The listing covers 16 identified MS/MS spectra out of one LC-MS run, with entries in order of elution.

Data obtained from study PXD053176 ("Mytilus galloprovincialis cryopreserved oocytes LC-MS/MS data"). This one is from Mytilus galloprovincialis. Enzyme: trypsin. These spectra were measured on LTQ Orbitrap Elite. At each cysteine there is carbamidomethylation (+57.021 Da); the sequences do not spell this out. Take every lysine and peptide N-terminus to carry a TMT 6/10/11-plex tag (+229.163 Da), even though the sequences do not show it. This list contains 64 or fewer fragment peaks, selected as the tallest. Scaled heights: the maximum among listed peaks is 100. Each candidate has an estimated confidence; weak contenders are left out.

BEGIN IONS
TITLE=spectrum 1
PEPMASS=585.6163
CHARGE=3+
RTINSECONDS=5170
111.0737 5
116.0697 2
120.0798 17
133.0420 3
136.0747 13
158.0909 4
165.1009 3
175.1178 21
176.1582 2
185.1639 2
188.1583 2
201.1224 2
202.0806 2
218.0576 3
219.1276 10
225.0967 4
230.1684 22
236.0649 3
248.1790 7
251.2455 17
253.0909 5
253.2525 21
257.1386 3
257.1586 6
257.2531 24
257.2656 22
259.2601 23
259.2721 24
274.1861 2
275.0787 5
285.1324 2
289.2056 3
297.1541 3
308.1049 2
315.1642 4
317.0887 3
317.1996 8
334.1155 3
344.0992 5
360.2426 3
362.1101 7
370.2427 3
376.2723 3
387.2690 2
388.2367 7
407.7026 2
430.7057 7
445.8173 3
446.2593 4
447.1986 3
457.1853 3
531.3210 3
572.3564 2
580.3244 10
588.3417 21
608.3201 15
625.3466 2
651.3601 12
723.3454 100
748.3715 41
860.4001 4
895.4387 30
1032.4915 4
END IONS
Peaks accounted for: 723.35 (b5) | 748.37 (y7) | 895.44 (y8) | 230.17 (cleaved tag) | 588.34 (y6) | 175.12 (y1) | 120.08 (imm F) | 608.32 (b4) | 136.07 (imm Y) | 580.32 (a4) | 317.20 (b1) | 362.11 (int. CGGS) | 430.71 (b6^2+) | 388.24 (b2) | 257.16 (y2-17) | 275.08 (int. CGG) | 253.09 (int. DH) | 158.09 (y1-17) | 225.10 (int. DH-28) | 315.16 (int. GGSL) | 860.40 (b6) | 1032.49 (y9) | 289.21 (a1) | 360.24 (a2) | 218.06 (int. CG) | 257.14 (int. HF-28) | 133.04 (imm C(cam)) | 531.32 (y5) | 370.24 (y3-17) | 387.27 (y3) | 308.10 (int. FC) | 285.13 (int. HF) | 202.08 (int. GGS) | 274.19 (y2) | 201.12 (int. SL)
Match: SAGYDHFCGGSLVR
ID confidence: very high, 99%
Formula: C73[13C]4H116N21[15N]O23S
Precursor error: -7.9 ppm
Source protein: Trypsin (MGAL_10B010590, A0A8B6E662)

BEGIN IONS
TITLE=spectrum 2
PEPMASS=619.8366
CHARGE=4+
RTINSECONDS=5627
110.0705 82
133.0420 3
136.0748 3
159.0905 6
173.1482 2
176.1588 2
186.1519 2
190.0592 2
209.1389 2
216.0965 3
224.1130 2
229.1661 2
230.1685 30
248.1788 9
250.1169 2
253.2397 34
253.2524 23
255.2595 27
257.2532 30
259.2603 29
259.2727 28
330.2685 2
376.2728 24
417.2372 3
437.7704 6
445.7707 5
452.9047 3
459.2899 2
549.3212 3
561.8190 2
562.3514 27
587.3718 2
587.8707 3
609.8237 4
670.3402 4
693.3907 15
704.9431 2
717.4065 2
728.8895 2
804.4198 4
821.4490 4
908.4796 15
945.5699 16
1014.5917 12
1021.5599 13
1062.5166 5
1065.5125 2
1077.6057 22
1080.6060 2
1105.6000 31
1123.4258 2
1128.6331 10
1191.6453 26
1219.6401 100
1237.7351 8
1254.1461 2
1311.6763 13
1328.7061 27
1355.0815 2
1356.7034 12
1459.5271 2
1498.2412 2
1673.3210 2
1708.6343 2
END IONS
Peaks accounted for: 1219.64 (b7) | 110.07 (imm H) | 1105.60 (b6) | 230.17 (cleaved tag) | 562.35 (y2) | 1328.71 (a8) | 1191.65 (a7) | 376.27 (y1) | 1077.61 (a6) | 945.57 (b5) | 908.48 (y5) | 693.39 (y3) | 1021.56 (y6) | 1356.70 (b8) | 437.77 (b4^2+) | 159.09 (imm W) | 821.45 (y4) | 804.42 (y4-17) | 670.34 (b8-17^2+) | 133.04 (imm C(cam)) | 216.10 (int. SQ) | 452.90 (b8^3+)
Match: EKGTACNHVISQMWK
ID confidence: very high, 99%
Formula: C100[13C]12H181N26[15N]3O29S2
Precursor error: -6.5 ppm
Source protein: Calcium-transporting ATPase (MGAL_10B034809, A0A8B6G4E0)

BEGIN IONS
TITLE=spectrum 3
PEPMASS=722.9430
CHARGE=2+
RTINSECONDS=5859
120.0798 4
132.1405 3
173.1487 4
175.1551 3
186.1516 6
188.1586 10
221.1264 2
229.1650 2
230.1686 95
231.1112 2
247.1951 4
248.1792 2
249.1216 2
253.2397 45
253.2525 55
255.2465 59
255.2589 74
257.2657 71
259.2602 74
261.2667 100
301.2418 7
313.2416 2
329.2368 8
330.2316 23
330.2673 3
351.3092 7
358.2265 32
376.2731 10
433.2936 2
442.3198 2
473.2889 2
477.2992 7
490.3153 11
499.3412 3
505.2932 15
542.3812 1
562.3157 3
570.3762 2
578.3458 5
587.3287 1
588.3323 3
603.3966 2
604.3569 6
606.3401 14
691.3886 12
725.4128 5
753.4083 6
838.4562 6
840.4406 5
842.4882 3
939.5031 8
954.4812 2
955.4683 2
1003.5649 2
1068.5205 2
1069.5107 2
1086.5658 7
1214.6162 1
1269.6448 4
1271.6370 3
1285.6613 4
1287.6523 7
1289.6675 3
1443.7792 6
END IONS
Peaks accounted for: 230.17 (cleaved tag) | 490.32 (y3) | 376.27 (y1) | 329.24 (b1) | 301.24 (a1) | 842.49 (b7) | 499.34 (b3) | 570.38 (b4) | 442.32 (b2) | 1003.56 (y9) | 433.29 (y2) | 473.29 (y3-17) | 603.40 (y4) | 542.38 (a4)
Match: VIGATGNIGGK
ID confidence: high, 90%
Formula: C58[13C]8H115N15[15N]2O18
Precursor error: -7.0 ppm
Source protein: Prolyl-tRNA synthetase (MGAL_10B062011, A0A8B6EXV2)
Probably co-isolated: QFTFSNNK (2+), giving 505.29 (b2) | 604.36 (y3) | 606.34 (b3) | 691.39 (y4) | 753.41 (b4) | 838.46 (y5) | 840.44 (b5) | 939.50 (y6) | 954.48 (b6) | 1068.52 (b7) | 1086.57 (y7)

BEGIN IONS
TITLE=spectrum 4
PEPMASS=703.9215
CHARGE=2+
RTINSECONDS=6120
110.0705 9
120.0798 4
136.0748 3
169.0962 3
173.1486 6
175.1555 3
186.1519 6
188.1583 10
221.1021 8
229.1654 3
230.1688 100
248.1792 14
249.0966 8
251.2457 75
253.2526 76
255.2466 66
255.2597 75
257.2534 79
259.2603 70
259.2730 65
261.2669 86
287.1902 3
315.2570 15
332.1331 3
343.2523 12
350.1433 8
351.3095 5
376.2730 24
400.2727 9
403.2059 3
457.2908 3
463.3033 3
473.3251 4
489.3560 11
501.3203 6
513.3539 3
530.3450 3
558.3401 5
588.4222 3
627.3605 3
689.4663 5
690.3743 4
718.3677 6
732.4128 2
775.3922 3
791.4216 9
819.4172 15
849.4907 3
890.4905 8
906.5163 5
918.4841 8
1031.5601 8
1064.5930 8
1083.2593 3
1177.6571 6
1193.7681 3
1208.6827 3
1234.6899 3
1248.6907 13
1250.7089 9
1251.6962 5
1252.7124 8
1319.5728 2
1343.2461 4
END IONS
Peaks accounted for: 230.17 (cleaved tag) | 376.27 (y1) | 315.26 (a1) | 819.42 (b6) | 343.25 (b1) | 489.36 (y2) | 791.42 (a6) | 400.27 (b2) | 1064.59 (y8) | 890.49 (a7) | 918.48 (b7) | 1031.56 (b8) | 718.37 (b5) | 501.32 (b3) | 906.52 (y6) | 558.34 (b4) | 689.47 (y4) | 473.33 (a3) | 690.37 (a5) | 530.35 (a4) | 849.49 (y5) | 588.42 (y3)
Match: LGTGCTVLK
ID confidence: high, 90%
Formula: C56[13C]8H113N13[15N]2O17S
Precursor error: -6.0 ppm

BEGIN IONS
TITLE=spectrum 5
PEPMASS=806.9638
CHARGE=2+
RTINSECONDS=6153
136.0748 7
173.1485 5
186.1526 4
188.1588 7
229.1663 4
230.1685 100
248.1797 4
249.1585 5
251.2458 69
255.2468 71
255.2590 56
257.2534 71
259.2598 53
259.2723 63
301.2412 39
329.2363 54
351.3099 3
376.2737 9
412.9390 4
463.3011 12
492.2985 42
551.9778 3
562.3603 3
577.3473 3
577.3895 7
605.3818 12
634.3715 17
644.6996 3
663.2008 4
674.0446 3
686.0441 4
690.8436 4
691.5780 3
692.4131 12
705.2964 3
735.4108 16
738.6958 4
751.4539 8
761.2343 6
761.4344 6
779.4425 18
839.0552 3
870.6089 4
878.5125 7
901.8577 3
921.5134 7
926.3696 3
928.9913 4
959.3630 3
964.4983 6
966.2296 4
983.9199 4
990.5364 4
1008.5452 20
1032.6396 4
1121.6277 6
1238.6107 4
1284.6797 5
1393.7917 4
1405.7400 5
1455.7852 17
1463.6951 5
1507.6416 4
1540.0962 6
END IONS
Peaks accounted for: 230.17 (cleaved tag) | 329.24 (b1) | 492.30 (b2) | 301.24 (a1) | 1008.55 (y8) | 779.44 (b5) | 634.37 (y4) | 735.41 (y5) | 463.30 (y2) | 692.41 (b4) | 605.38 (b3) | 376.27 (y1) | 751.45 (a5) | 921.51 (y7) | 136.07 (imm Y) | 878.51 (b6) | 577.39 (a3) | 1121.63 (y9) | 761.43 (b5-18) | 1284.68 (y10) | 990.54 (y8-18) | 577.35 (y3)
Match: VYISSVTGNSK
ID confidence: very high, 99%
Formula: C66[13C]8H123N15[15N]2O22
Precursor error: -6.6 ppm
Source protein: SH3 domain-binding glutamic acid-rich protein (MGAL_10B067948, A0A8B6E8T3)

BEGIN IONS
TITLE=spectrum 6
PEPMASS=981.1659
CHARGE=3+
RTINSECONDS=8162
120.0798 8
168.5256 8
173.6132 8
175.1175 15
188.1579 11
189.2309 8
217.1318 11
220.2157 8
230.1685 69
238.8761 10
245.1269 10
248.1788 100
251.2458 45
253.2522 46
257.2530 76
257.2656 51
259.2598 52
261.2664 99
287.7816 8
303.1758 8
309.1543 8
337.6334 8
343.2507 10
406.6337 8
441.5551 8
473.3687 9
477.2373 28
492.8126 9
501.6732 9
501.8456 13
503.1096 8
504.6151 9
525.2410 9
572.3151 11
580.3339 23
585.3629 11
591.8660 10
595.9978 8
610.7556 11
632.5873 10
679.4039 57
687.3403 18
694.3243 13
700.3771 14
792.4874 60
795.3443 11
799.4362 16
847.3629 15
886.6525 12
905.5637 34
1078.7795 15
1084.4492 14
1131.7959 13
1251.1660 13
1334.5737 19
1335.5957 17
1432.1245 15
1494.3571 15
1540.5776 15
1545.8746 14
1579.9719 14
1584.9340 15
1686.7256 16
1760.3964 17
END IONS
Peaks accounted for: 230.17 (cleaved tag) | 792.49 (b5) | 679.40 (b4) | 905.56 (b6) | 580.33 (b3) | 1334.57 (y12) | 687.34 (y6) | 175.12 (y1) | 847.36 (y7) | 492.81 (b7-18^2+) | 120.08 (imm F) | 303.18 (y2)
Match: HNVVLIPFGGGTSVSSALECPSAEQR
ID confidence: high, 90%
Formula: C124[13C]4H206N35[15N]O41S
Precursor error: -7.1 ppm
Source protein: Alkylglycerone-phosphate synthase (MGAL_10B028680, A0A8B6D7H3)

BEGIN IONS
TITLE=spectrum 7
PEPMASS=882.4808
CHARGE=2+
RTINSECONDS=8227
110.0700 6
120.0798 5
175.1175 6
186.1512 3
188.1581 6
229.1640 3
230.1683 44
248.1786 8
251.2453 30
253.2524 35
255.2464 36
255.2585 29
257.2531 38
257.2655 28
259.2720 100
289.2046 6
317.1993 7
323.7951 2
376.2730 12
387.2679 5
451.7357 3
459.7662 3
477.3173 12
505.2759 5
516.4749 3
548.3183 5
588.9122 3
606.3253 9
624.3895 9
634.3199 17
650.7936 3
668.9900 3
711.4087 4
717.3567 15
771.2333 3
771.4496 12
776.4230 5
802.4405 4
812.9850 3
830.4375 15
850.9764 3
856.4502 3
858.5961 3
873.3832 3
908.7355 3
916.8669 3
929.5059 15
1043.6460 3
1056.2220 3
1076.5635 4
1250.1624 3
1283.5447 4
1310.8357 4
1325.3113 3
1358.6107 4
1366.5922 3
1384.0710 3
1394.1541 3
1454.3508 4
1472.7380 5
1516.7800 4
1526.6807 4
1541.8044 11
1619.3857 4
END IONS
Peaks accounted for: 230.17 (cleaved tag) | 634.32 (b4) | 929.51 (b7-64) | 830.44 (b6-64) | 717.36 (b5-64) | 771.45 (y4) | 477.32 (y2) | 376.27 (y1) | 606.33 (a4) | 624.39 (y3) | 317.20 (b1) | 289.20 (a1) | 120.08 (imm F) | 505.28 (b3)
Match: STSEM(ox)LVFFTK
ID confidence: high, 90%
Formula: C75[13C]8H132N14[15N]2O23S
Precursor error: -6.3 ppm

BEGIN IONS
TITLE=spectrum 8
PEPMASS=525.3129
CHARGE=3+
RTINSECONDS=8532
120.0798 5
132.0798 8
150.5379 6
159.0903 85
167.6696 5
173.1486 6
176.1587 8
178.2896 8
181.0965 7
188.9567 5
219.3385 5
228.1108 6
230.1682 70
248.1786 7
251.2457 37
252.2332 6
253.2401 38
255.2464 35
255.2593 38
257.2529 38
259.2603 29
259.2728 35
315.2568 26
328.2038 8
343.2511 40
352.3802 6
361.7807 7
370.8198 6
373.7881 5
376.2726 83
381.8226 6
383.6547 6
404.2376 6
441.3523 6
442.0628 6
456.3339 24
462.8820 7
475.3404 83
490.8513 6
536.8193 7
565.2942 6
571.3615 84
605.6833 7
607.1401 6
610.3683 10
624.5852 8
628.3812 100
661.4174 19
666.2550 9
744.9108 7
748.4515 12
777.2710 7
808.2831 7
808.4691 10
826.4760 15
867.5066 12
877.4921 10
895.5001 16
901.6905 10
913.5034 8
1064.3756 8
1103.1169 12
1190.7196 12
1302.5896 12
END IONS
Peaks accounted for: 628.38 (b4) | 159.09 (imm W) | 571.36 (b3) | 475.34 (y2) | 376.27 (y1) | 230.17 (cleaved tag) | 343.25 (b1) | 315.26 (a1) | 456.33 (b2) | 661.42 (y3) | 895.50 (b7-18) | 826.48 (b6) | 748.45 (y4) | 610.37 (b4-18) | 808.47 (b6-18) | 913.50 (b7)
Match: ILDGPTSWVK
ID confidence: very high, 99%
Formula: C68[13C]8H122N14[15N]2O19
Precursor error: -7.1 ppm
Source protein: NADH dehydrogenase [ubiquinone] 1 beta subcomplex subunit 10 (MGAL_10B075031, A0A8B6D4L4)

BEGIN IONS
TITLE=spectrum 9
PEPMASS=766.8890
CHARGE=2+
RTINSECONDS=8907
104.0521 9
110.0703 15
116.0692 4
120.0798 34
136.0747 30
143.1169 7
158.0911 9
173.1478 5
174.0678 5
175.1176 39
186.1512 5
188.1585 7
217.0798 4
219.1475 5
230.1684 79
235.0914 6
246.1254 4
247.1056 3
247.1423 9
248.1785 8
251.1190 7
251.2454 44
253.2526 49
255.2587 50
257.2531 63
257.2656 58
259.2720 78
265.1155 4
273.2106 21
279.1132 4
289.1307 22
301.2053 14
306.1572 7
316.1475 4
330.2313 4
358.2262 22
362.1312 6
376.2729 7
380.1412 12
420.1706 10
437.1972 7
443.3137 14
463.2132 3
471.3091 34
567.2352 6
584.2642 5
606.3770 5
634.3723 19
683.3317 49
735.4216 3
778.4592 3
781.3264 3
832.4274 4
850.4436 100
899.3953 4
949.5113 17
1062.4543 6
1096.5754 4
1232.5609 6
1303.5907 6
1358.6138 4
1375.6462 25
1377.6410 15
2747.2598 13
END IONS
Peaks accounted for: 850.44 (b6) | 230.17 (cleaved tag) | 683.33 (y5) | 175.12 (y1) | 120.08 (imm F) | 471.31 (b3) | 136.07 (imm Y) | 358.23 (b2) | 289.13 (y2-17) | 273.21 (a1) | 634.37 (b4) | 949.51 (b7) | 443.31 (a3) | 301.21 (b1) | 380.14 (int. YTD) | 420.17 (y3-17) | 104.05 (imm M) | 158.09 (y1-17) | 247.14 (int. VF) | 251.12 (int. FM-28) | 306.16 (y2) | 437.20 (y3) | 1232.56 (y10) | 567.24 (y4-17) | 362.13 (int. YTD-18) | 584.26 (y4) | 219.15 (int. VF-28) | 606.38 (a4) | 330.23 (a2) | 217.08 (int. TD) | 1096.58 (b8) | 832.43 (b6-18) | 265.12 (int. YT) | 316.15 (int. TDV) | 279.11 (int. FM) | 781.33 (y6-17) | 247.11 (int. YT-18) | 463.21 (int. TDVF) | 735.42 (b5)
Match: AGIYTDVFMMR
ID confidence: very high, 99%
Formula: C66[13C]4H110N15[15N]O18S2
Precursor error: -6.2 ppm
Source protein: Trypsin (MGAL_10B010590, A0A8B6E662)

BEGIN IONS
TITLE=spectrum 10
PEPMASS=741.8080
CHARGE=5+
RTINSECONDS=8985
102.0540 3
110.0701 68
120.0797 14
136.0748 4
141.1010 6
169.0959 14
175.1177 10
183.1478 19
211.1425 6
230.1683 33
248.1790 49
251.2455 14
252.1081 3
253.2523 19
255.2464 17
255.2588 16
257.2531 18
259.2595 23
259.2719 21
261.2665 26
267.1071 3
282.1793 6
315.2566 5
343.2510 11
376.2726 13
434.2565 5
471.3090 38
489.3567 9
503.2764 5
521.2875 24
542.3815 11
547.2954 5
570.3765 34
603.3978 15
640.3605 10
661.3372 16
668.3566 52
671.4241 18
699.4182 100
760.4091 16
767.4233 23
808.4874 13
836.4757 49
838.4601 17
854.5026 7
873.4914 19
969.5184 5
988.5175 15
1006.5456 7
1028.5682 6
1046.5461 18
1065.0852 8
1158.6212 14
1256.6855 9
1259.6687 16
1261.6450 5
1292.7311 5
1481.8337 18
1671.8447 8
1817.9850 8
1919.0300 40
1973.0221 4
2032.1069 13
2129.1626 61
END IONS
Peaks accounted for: 110.07 (imm H) | 668.36 (b4) | 230.17 (cleaved tag) | 521.29 (b3) | 767.42 (b5) | 838.46 (b6) | 603.40 (y3) | 120.08 (imm F) | 376.27 (y1) | 640.36 (a4) | 489.36 (y2) | 854.50 (y5) | 1006.55 (b8) | 282.18 (int. PAL) | 503.28 (b3-18) | 434.26 (b2) | 969.52 (y6) | 1292.73 (y9) | 102.05 (imm E)
Match: GFSFVAPALLDDNHEVKNPLLDNHNLK
ID confidence: high, 90%
Formula: C160[13C]12H269N40[15N]3O47
Precursor error: -7.0 ppm
Source protein: Ribosomal protein S6 kinase (MGAL_10B027742, A0A8B6C8G8)

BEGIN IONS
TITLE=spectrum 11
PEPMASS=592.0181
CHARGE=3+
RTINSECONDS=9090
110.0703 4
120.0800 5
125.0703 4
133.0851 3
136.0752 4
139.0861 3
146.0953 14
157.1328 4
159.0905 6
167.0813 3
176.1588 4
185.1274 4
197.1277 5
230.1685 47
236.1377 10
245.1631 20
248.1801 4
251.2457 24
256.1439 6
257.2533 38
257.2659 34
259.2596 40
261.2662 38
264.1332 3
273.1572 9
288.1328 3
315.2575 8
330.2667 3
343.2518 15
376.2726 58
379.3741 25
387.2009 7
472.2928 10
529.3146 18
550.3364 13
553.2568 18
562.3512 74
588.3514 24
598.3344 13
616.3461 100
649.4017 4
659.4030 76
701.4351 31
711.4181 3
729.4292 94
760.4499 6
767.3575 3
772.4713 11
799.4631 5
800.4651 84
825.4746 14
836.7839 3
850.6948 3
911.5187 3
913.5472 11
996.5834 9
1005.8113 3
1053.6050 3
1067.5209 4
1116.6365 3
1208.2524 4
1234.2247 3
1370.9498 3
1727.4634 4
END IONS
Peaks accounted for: 616.35 (b4) | 729.43 (b5) | 800.47 (b6) | 659.40 (y3) | 562.35 (y2) | 376.27 (y1) | 230.17 (cleaved tag) | 701.44 (a5) | 588.35 (a4) | 529.31 (b3) | 343.25 (b1) | 598.33 (b4-18) | 913.55 (b7) | 772.47 (a6) | 472.29 (b2) | 996.58 (b8-18) | 315.26 (a1) | 159.09 (imm W) | 760.45 (y4) | 185.13 (int. LA) | 157.13 (int. LA-28) | 711.42 (b5-18)
Match: IEGSLALTTPWK
ID confidence: very high, 99%
Formula: C77[13C]8H138N16[15N]2O22
Precursor error: -6.6 ppm
Source protein: Vitellogenin domain-containing protein (MGAL_10B068583, A0A8B6DJL7)

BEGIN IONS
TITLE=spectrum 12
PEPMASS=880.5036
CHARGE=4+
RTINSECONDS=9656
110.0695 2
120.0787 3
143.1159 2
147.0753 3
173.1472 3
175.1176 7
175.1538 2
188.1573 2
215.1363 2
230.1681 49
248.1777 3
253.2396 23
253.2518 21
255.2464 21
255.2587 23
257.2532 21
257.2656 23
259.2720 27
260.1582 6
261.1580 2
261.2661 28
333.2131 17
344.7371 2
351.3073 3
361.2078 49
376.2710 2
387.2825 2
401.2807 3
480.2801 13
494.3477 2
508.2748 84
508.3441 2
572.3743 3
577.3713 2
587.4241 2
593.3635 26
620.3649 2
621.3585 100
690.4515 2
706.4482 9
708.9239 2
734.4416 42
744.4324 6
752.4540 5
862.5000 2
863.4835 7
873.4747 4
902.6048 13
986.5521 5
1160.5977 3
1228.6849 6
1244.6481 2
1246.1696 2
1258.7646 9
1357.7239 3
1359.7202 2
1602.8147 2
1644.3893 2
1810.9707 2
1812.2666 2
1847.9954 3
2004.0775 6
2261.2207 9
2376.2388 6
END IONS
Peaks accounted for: 230.17 (cleaved tag) | 902.60 (b4) | 2261.22 (y19) | 1258.76 (b7) | 175.12 (y1) | 2004.08 (y16) | 744.43 (y7) | 1228.68 (y11) | 2376.24 (y20) | 986.55 (y9) | 873.47 (y8) | 401.28 (b3^2+) | 1357.72 (y12) | 572.37 (b6^2+) | 587.42 (b1) | 508.34 (b5^2+) | 344.74 (b2^2+) | 708.92 (b9^2+) | 1359.72 (y23^2+)
Match: KTLTIQDTGVGMTKEEIIENLGTIAR
ID confidence: high, 90%
Formula: C145[13C]12H271N36[15N]3O48S
Precursor error: -4.1 ppm
Source protein: Heat shock protein 75 kDa, mitochondrial (MGAL_10B063912, A0A8B6CAW2)

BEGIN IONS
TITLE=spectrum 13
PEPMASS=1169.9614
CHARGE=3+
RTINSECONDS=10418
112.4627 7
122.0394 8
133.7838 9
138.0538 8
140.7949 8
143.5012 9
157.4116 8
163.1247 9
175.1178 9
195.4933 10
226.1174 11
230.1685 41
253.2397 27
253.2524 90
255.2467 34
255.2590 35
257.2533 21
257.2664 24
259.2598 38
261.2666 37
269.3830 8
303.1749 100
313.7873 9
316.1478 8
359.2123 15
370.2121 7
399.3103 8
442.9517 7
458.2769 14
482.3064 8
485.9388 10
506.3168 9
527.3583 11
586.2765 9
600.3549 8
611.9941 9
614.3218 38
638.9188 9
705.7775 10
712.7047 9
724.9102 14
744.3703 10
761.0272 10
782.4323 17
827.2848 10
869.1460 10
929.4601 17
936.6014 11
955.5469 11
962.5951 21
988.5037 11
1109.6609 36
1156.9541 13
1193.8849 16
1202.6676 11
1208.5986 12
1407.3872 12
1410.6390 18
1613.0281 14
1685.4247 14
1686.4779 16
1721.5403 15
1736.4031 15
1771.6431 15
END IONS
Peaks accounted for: 303.17 (y2) | 230.17 (cleaved tag) | 614.32 (y5) | 1109.66 (b5) | 962.60 (b4) | 929.46 (y8) | 359.21 (b1) | 724.91 (b8^2+) | 458.28 (b2) | 175.12 (y1) | 316.15 (int. SID)
Match: EVFKFPQNNLVFTSIDIQSVEPVDQR
ID confidence: high, 90%
Formula: C154[13C]8H253N37[15N]2O47
Precursor error: -5.5 ppm
Source protein: Major vault protein (MGAL_10B062589, A0A8B6C847)

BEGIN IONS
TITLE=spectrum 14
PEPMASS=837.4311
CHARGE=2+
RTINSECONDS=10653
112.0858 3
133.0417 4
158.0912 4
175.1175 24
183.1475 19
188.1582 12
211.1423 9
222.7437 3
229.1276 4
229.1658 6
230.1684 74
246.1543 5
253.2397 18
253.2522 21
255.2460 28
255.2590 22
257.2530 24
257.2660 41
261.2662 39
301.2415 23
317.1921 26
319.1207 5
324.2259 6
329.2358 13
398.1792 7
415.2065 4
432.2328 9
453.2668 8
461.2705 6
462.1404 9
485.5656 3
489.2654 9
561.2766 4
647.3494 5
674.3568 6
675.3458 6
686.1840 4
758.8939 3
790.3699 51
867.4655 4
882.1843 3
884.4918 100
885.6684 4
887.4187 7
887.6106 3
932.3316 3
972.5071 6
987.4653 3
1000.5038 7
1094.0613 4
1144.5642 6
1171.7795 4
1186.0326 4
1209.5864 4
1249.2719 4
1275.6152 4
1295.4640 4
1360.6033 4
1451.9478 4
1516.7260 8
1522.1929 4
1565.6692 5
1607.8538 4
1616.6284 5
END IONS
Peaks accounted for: 884.49 (y7) | 230.17 (cleaved tag) | 790.37 (b4) | 175.12 (y1) | 301.24 (a1) | 329.24 (b1) | 432.23 (y3) | 489.27 (b2) | 462.14 (int. CWD) | 453.27 (int. PILE) | 1000.50 (b6) | 887.42 (b5) | 972.51 (a6) | 461.27 (a2) | 324.23 (int. PIL) | 675.35 (b3) | 674.36 (y5) | 647.35 (a3) | 246.15 (y2) | 133.04 (imm C(cam)) | 158.09 (y1-17) | 561.28 (y4) | 229.13 (y2-17) | 867.47 (y7-17) | 415.21 (y3-17) | 112.09 (imm R-17)
Match: VCWDPILEWAR
ID confidence: very high, 99%
Formula: C75[13C]4H117N18[15N]O19S
Precursor error: -7.3 ppm
Source protein: ATP synthase mitochondrial F1 complex assembly factor 2 (MGAL_10B018801, A0A8B6DKB7)

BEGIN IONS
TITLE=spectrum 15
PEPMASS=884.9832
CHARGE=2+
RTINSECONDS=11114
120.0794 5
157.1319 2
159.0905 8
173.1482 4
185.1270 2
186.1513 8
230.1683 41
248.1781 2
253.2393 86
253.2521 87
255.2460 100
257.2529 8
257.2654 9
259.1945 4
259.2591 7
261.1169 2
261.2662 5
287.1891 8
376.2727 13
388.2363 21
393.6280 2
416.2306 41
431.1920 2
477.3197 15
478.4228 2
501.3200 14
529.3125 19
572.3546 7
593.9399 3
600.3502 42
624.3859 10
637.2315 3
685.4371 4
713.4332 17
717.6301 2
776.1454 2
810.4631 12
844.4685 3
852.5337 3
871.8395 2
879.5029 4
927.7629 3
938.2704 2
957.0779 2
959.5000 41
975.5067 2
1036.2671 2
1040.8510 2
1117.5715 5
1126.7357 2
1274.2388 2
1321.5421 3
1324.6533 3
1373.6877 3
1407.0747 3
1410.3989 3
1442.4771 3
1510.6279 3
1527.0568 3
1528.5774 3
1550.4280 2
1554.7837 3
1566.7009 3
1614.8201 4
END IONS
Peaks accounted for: 600.35 (b4) | 416.23 (b2) | 230.17 (cleaved tag) | 959.50 (b7) | 388.24 (a2) | 529.31 (b3) | 477.32 (y2) | 501.32 (a3) | 376.27 (y1) | 810.46 (y4) | 624.39 (y3) | 159.09 (imm W) | 287.19 (b1) | 572.35 (a4) | 120.08 (imm F) | 259.19 (a1) | 431.19 (int. AVME)
Match: GEIAVMEWFTK
ID confidence: very high, 99%
Formula: C77[13C]8H131N15[15N]2O21S
Precursor error: -6.6 ppm
Source protein: Granulins domain-containing protein (MGAL_10B088499, A0A8B6H4V6)

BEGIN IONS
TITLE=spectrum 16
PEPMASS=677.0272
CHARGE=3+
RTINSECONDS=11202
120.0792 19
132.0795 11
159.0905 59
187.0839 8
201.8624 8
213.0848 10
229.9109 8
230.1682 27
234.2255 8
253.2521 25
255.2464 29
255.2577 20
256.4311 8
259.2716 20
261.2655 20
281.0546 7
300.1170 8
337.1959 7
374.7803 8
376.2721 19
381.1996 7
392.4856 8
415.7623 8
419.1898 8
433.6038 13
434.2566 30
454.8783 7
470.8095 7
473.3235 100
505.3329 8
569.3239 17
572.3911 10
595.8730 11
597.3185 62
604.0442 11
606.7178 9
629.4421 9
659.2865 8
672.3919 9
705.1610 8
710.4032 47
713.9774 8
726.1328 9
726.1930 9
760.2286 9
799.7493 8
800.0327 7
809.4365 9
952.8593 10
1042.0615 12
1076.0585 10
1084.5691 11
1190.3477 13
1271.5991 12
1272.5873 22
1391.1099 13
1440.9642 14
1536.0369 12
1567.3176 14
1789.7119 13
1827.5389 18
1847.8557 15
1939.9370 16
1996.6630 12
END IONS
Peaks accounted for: 473.32 (y2) | 597.32 (b3) | 159.09 (imm W) | 710.40 (b4) | 434.26 (b2) | 230.17 (cleaved tag) | 376.27 (y1) | 120.08 (imm F) | 569.32 (a3) | 1271.60 (b9) | 572.39 (y3) | 300.12 (int. PDS)
Match: GFYLPDSFDWVPK
ID confidence: very high, 99%
Formula: C94[13C]8H143N17[15N]2O24
Precursor error: -8.1 ppm
Source protein: Cathepsin F (MGAL_10B018300, A0A8B6FYR5)